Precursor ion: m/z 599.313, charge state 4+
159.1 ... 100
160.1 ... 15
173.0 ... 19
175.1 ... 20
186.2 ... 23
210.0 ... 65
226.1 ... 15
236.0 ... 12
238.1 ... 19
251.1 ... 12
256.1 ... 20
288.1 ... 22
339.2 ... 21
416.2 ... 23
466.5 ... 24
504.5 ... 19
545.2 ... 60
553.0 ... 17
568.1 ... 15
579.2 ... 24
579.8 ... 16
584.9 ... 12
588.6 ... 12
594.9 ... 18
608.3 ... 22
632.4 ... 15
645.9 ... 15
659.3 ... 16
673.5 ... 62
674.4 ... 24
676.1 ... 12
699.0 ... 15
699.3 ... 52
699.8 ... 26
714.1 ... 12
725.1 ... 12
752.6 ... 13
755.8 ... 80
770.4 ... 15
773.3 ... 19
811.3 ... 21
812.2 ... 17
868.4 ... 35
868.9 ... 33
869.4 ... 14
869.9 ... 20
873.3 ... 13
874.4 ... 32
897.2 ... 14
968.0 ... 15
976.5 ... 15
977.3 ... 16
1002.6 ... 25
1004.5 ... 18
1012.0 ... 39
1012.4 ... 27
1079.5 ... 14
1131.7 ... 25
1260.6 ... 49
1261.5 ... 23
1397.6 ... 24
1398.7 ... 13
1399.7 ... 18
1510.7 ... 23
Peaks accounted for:
ion	m/z
y1 +R	175.1
y2 +L	288.1
y3 +Q	416.2
y4 +E	545.2
y5 +K	673.5
y7 +SL	873.3
y8 +E	1002.6
y9 +E	1131.7
y10 +E	1260.6
y11 +H	1397.6
y11 2+	699.3
y12 +L	1510.7
y12 2+	755.8
y12 3+	504.5
y14 2+ +PQ	868.4
y16 2+ +ES	976.5
y17 2+ +A	1012.0
b6	659.3
b10 2+	568.1
b11 2+ +E	632.4
b2-NH3	256.1
p-H2O 4+	594.9
y5 isotope	674.4
y10 isotope	1261.5
y11 isotope	1398.7
Match: K[Carbamidomethyl]SVAESPQLHEEESLKEQLR
Match probability: 0.45
Could also be: [Carbamidomethyl]-KSVAESPQLHEEESLKEQLR 0.25
Observed mass: 2393.223 Da

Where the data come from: The proteins underwent trypsin digestion. Tandem mass spectra were obtained by HCD. Fragments were measured at unit resolution, so match them within 0.5 m/z.